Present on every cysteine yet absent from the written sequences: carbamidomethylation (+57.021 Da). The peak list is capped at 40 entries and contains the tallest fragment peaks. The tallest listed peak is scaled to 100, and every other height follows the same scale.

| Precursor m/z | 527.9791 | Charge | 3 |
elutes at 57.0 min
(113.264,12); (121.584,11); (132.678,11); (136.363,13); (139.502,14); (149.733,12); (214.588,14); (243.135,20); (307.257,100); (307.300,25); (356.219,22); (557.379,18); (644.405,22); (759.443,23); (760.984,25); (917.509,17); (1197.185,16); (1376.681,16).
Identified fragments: 557.38 [y(5)], 644.41 [y(6)], 759.44 [y(7)], 917.51 [y(9)], 243.14 [b(2)], 356.22 [b(3)]
Possible identities:
- IELLPVSADSGLVLR	0.90
Mods: none; Monoisotopic mass: 1580.9138 Da; Error: +1.1 ppm; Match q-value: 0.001; Neutral mass: 1580.915 Da; Order taken from the database: I1-E2, L4-V6, S7-A8, G11-R15

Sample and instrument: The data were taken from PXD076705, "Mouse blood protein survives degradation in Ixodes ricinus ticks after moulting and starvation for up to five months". organism=Ixodes ricinus. Experimental condition: material: whole tick protein extract (pooled ticks). Digestion of the proteins employed trypsin. The measurements used Q Exactive HF as the mass spectrometer and HCD for fragmentation.